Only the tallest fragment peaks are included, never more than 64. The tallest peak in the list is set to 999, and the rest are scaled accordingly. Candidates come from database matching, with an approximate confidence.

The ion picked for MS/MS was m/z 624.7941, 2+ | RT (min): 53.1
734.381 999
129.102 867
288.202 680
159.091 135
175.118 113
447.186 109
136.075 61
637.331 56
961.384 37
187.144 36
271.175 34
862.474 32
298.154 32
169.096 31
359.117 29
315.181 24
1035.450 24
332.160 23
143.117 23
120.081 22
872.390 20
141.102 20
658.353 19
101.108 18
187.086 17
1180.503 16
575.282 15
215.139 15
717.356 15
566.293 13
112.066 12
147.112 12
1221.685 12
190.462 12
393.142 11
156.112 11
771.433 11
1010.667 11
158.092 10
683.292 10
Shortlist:
  C(pyrocam)GWKPAYDIR | medium, 70%
Observed mass: 1247.574 Da
Matched peaks:
- y6, 734.381
- y2, 288.202
- immonium W, 159.091
- y1, 175.118
- int(PAYD), 447.186
- immonium Y, 136.075
- y5, 637.331
- b8, 961.384
- y2-NH3, 271.175
- y7, 862.474
- int(PA), 169.096
- a3, 359.117
- int(WK), 315.181
- int(PAY), 332.160
- int(PA-CO), 141.102
- immonium K, 101.108
- y6-NH3, 717.356
- y4, 566.293
- y1-NH3, 158.092
- b6, 683.292

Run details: The sample derives from Schistosoma mansoni. Dissected worm fragments were sonicated, denatured with RapiGest, reduced, alkylated and trypsin-digested; 700 ng of peptides per run were separated over a 90 min gradient on a Q Exactive HF in positive mode with Top16 DDA. The peptides result from digestion with trypsin. The instrument in this experiment was Q Exactive HF.